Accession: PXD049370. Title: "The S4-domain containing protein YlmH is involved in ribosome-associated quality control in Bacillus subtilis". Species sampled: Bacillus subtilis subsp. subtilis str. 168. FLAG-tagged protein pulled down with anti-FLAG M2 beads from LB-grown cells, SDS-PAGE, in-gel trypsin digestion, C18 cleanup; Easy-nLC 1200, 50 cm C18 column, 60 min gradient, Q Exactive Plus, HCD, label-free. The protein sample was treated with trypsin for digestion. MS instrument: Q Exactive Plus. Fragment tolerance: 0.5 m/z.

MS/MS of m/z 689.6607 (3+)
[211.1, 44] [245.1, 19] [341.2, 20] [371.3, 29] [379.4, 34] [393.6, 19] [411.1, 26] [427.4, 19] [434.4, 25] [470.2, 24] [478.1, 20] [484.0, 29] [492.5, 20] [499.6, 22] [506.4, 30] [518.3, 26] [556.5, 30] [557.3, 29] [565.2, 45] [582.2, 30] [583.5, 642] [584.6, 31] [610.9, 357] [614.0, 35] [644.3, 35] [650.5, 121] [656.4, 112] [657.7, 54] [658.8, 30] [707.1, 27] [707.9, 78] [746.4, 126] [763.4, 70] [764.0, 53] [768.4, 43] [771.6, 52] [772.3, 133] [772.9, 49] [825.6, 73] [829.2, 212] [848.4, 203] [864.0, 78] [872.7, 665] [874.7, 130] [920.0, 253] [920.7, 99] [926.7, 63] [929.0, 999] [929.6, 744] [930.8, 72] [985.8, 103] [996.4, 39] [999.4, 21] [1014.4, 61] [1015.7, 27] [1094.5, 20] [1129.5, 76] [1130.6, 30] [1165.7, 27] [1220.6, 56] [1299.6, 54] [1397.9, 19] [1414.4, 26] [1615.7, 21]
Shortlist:
#1 PIISIEDGLDENDWEGHK: 0.99
Molecular formula: C90H135N23O33; Error: +0.5 ppm; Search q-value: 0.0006; Source protein: Enolase (eno, P37869); Cleavage: one end was not made by the enzyme; Residues whose order the peaks leave open: E11-D13, G16-K18
Assigned peaks: 929.0 is y16++, 872.7 is y15++, 920.0 is y16-H2O++, 829.2 is y14++, 772.3 is y13++, 650.5 is y11++, 656.4 is y5, 985.8 is y17++, 707.9 is y12++, 1129.5 is y9, 825.6 is b8, 763.4 is y13-H2O++, 1014.4 is y8, 1299.6 is y11, 565.2 is y9++, 211.1 is b2, 768.4 is b7, 996.4 is y8-H2O, 1130.6 is y9 M+1, 506.4 is b5-H2O, 518.3 is b10-H2O++, 470.2 is y4, 341.2 is y3